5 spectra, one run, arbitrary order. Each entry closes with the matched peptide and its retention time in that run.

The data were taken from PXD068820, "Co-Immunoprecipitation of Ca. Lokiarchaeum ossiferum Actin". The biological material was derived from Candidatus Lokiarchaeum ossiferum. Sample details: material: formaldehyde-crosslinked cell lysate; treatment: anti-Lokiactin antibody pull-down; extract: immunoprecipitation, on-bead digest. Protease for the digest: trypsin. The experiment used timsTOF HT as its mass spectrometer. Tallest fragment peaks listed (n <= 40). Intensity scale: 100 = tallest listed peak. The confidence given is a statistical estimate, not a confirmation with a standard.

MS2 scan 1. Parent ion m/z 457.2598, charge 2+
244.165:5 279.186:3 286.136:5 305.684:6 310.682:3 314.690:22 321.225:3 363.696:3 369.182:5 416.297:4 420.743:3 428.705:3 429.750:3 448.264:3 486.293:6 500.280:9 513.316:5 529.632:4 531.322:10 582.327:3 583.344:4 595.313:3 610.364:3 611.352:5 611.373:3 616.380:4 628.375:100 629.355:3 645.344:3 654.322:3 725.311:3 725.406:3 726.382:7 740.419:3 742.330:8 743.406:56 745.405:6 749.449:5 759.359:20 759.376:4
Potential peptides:
#1 GLDPDRLK - very high
Matched peaks:
  286.136 b3
  305.684 y5-18^2
  314.690 y5^2
  363.696 y6-17^2
  416.297 y3
  513.316 y4-18
  531.322 y4
  610.364 y5-18
  611.352 y5-17
  628.375 y5
  654.322 b6
  725.406 y6-18
  726.382 y6-17
  743.406 y6
Eluted at 23.3 min

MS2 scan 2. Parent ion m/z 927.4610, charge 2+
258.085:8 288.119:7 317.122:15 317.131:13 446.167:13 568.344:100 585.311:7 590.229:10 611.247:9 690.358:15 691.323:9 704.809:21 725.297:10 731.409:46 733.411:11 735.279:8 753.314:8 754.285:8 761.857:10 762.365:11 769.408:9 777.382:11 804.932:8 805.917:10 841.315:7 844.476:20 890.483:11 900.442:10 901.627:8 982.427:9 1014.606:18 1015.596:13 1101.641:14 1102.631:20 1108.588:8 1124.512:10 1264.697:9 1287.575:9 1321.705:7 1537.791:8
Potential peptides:
#1 NMAESGYSGIIYPINPK - very high
Matched peaks:
  288.119 internal-AES
  317.131 b3
  446.167 b4
  568.344 y5
  590.229 b6
  731.409 y6
  735.279 b7-18
  769.408 y14^2
  804.932 y15^2
  844.476 y7
  1014.606 y9
  1101.641 y10
  1264.697 y11
  1321.705 y12
  1537.791 y14
Eluted at 46.8 min

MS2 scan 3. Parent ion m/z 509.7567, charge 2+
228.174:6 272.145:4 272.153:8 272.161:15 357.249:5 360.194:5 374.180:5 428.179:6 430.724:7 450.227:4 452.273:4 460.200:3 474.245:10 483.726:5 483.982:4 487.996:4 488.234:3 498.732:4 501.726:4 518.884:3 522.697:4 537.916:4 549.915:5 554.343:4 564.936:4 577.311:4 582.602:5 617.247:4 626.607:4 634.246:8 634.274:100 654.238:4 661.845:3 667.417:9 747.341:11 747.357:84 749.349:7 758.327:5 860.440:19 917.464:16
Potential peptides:
#1 TGLLC[Carbamidomethyl]NNAR - very high
Matched peaks:
  272.161 b3
  374.180 y6^2
  430.724 y7^2
  474.245 y4
  617.247 y5-17
  634.274 y5
  747.357 y6
  860.440 y7
  917.464 y8
Eluted at 24.5 min

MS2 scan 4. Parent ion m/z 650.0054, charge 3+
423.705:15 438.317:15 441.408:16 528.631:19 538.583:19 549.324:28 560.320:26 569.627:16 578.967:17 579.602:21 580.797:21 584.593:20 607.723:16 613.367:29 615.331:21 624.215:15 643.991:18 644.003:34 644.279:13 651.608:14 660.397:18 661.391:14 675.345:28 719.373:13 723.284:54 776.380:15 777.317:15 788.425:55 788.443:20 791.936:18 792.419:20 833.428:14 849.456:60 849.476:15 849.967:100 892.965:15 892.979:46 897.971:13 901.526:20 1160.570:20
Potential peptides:
#1 YSDEEVKPVIIDWGVAK - very high
Matched peaks:
  549.324 y10^2
  560.320 y5
  580.797 b10^2
  613.367 y11^2
  624.215 b5
  644.003 precursor-18^3
  675.345 y6
  723.284 b6
  788.425 y7
  791.936 y14^2
  849.456 y15^2
  892.979 y16^2
  901.526 y8
  1160.570 b10
Eluted at 48.9 min

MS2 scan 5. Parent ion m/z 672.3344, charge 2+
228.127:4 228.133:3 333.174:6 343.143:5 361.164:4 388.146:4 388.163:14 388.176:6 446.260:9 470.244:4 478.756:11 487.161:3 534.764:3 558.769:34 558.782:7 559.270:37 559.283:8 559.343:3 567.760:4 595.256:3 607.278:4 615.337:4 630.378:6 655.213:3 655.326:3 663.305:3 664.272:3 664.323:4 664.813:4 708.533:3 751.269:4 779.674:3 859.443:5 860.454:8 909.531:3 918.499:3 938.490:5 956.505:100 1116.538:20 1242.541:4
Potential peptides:
#1 LNC[Carbamidomethyl]PNDAILGEK - very high
Matched peaks:
  228.133 b2
  333.174 y3
  388.163 b3
  446.260 y4
  470.244 y9-17^2
  478.756 y9^2
  487.161 internal-C[Carbamidomethyl]PND
  558.769 y10^2
  559.270 y10^2 iso1
  559.343 y5
  607.278 y11-17^2
  630.378 y6
  859.443 y8
  938.490 y9-18
  956.505 y9
  1116.538 y10
Eluted at 33.1 min